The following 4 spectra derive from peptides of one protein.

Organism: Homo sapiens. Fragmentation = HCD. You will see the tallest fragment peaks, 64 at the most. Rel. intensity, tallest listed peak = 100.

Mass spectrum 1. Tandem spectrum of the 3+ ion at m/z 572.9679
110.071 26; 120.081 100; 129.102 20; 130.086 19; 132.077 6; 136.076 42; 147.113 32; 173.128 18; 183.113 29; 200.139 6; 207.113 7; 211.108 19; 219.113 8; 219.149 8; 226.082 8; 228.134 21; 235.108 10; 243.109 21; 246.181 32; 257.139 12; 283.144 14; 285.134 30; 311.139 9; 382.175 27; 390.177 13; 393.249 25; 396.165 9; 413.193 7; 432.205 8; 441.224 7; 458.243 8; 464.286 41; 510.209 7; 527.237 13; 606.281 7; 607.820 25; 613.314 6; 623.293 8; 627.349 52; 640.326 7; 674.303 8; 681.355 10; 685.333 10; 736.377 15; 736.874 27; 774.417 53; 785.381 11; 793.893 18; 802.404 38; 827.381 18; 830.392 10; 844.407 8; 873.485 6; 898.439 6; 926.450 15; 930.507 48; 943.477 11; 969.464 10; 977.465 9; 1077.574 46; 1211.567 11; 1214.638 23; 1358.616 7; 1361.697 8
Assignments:
| m/z | ion |
|---|---|
| 147.113 | y1 |
| 246.181 | y2 |
| 393.249 | y3 |
| 464.286 | y4 |
| 627.349 | y5 |
| 774.417 | y6 |
| 873.485 | y7 |
| 930.507 | y8 |
| 1077.574 | y9 |
| 1214.638 | y10 |
| 607.820 | y10 2+ |
| 1361.697 | y11 |
| 681.355 | y11 2+ |
| 802.404 | y13 2+ |
| 228.134 | b2 |
| 640.326 | b5 |
| 844.407 | b7 |
| 943.477 | b8 |
| 129.102 | y1-H2O |
| 130.086 | y1-NH3 |
| 736.874 | y12-NH3 2+ |
| 793.893 | y13-NH3 2+ |
| 211.108 | b2-NH3 |
| 623.293 | b5-NH3 |
| 827.381 | b7-NH3 |
| 926.450 | b8-NH3 |
| 200.139 | a2 |
| 207.113 | YA-CO internal |
| 219.113 | AF internal |
| 235.108 | YA internal |
| 243.109 | NQ internal |
| 257.139 | FH-CO internal |
| 283.144 | FY-CO internal |
| 285.134 | FH internal |
| 311.139 | FY internal |
| 382.175 | FYA internal |
| 390.177 | NQF internal |
| 413.193 | QFH internal |
| 432.205 | FHF internal |
| 441.224 | HFGV internal |
| 527.237 | NQFH internal |
| 110.071 | immonium H |
| 120.081 | immonium F |
| 136.076 | immonium Y |
Top candidate: LNQFHFGVFYAFVK
Chance of being right: 0.99

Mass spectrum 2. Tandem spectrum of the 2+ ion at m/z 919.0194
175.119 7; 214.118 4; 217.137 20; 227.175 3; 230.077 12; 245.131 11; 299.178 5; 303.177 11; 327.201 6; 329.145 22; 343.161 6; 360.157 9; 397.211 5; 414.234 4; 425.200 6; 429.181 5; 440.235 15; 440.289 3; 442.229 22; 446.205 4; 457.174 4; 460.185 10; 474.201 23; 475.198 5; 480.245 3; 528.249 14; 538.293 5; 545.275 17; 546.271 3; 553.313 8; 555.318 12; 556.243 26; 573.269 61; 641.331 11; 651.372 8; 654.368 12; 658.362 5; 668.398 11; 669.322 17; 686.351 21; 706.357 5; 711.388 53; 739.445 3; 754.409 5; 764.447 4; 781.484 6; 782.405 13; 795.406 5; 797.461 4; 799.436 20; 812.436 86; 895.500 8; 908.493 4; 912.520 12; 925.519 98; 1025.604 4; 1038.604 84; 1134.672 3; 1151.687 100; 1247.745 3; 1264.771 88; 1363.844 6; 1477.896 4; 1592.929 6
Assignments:
| m/z | ion |
|---|---|
| 175.119 | y1 |
| 303.177 | y2 |
| 440.235 | y3 |
| 654.368 | y5 |
| 711.388 | y6 |
| 812.436 | y7 |
| 925.519 | y8 |
| 1038.604 | y9 |
| 1151.687 | y10 |
| 1264.771 | y11 |
| 1363.844 | y12 |
| 739.445 | y13 2+ |
| 245.131 | b2 |
| 360.157 | b3 |
| 474.201 | b4 |
| 573.269 | b5 |
| 686.351 | b6 |
| 799.436 | b7 |
| 912.520 | b8 |
| 1025.604 | b9 |
| 795.406 | y7-NH3 |
| 908.493 | y8-NH3 |
| 1247.745 | y11-NH3 |
| 457.174 | b4-NH3 |
| 556.243 | b5-NH3 |
| 669.322 | b6-NH3 |
| 782.405 | b7-NH3 |
| 895.500 | b8-NH3 |
| 217.137 | a2 |
| 446.205 | a4 |
| 545.275 | a5 |
| 658.362 | a6 |
| 214.118 | NV internal |
| 227.175 | IL internal |
| 230.077 | DN internal |
| 327.201 | NVI internal |
| 329.145 | DNV internal |
| 343.161 | IDN internal |
| 440.289 | NVIL internal |
| 442.229 | IDNV internal |
Top candidate: MIDNVILLITGTLHQR
Chance of being right: 0.99

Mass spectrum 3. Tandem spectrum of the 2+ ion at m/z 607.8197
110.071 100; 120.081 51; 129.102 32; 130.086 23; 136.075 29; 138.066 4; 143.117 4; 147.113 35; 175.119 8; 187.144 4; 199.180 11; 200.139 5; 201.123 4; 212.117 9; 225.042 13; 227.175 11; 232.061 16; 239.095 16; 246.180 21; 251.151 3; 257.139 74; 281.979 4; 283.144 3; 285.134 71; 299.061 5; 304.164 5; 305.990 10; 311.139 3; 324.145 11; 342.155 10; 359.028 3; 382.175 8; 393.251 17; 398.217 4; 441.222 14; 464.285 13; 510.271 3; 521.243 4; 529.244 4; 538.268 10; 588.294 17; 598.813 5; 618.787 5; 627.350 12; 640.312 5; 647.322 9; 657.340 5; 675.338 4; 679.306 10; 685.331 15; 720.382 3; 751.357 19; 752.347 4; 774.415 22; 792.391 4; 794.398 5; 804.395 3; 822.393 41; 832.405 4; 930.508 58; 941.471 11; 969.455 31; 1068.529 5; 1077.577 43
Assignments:
| m/z | ion |
|---|---|
| 147.113 | y1 |
| 246.180 | y2 |
| 393.251 | y3 |
| 464.285 | y4 |
| 627.350 | y5 |
| 774.415 | y6 |
| 930.508 | y8 |
| 1077.577 | y9 |
| 285.134 | b2 |
| 342.155 | b3 |
| 441.222 | b4 |
| 588.294 | b5 |
| 751.357 | b6 |
| 822.393 | b7 |
| 969.455 | b8 |
| 1068.529 | b9 |
| 129.102 | y1-H2O |
| 130.086 | y1-NH3 |
| 324.145 | b3-H2O |
| 257.139 | a2 |
| 794.398 | a7 |
| 941.471 | a8 |
| 598.813 | p-H2O 2+ |
| 283.144 | FY-CO internal |
| 304.164 | FGV internal |
| 311.139 | FY internal |
| 382.175 | FYA internal |
| 529.244 | FYAF internal |
| 110.071 | immonium H |
| 120.081 | immonium F |
| 136.075 | immonium Y |
Top candidate: HFGVFYAFVK
Chance of being right: 0.99

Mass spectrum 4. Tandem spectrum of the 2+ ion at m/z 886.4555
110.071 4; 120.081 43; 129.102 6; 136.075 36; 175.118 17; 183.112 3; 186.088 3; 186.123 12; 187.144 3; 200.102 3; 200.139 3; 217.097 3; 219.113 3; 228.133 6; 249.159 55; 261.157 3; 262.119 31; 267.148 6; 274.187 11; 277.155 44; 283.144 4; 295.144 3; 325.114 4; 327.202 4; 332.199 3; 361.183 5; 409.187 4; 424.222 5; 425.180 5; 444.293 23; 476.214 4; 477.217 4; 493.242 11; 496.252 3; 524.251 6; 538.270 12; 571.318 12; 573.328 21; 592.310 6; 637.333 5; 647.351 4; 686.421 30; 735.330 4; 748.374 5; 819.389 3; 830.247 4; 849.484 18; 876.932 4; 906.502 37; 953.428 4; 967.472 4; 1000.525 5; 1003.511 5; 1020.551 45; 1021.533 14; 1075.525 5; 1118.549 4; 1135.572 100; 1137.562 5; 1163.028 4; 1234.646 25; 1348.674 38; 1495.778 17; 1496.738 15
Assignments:
| m/z | ion |
|---|---|
| 175.118 | y1 |
| 274.187 | y2 |
| 444.293 | y4 |
| 573.328 | y5 |
| 686.421 | y6 |
| 849.484 | y7 |
| 906.502 | y8 |
| 1020.551 | y9 |
| 1135.572 | y10 |
| 1234.646 | y11 |
| 1348.674 | y12 |
| 1495.778 | y13 |
| 748.374 | y13 2+ |
| 277.155 | b2 |
| 424.222 | b3 |
| 538.270 | b4 |
| 637.333 | b5 |
| 1003.511 | y9-NH3 |
| 1118.549 | y10-NH3 |
| 735.330 | b6-NH3 |
| 249.159 | a2 |
| 262.119 | FN internal |
| 425.180 | YFN internal |
| 476.214 | FNVD internal |
| 524.251 | YFNV internal |
| 120.081 | immonium F |
| 136.075 | immonium Y |
Top candidate: LYFNVDNGYLEGLVR
Chance of being right: 0.99

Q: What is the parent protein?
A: V-type proton ATPase subunit d 1 (ATP6V0D1, P61421).

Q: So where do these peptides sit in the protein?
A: LYFNVDNGYLEGLVR (7-21), MIDNVILLITGTLHQR (105-120), LNQFHFGVFYAFVK (307-320), HFGVFYAFVK (311-320).

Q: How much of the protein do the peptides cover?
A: The peptides cover 45 of the 351 residues, i.e. 13%.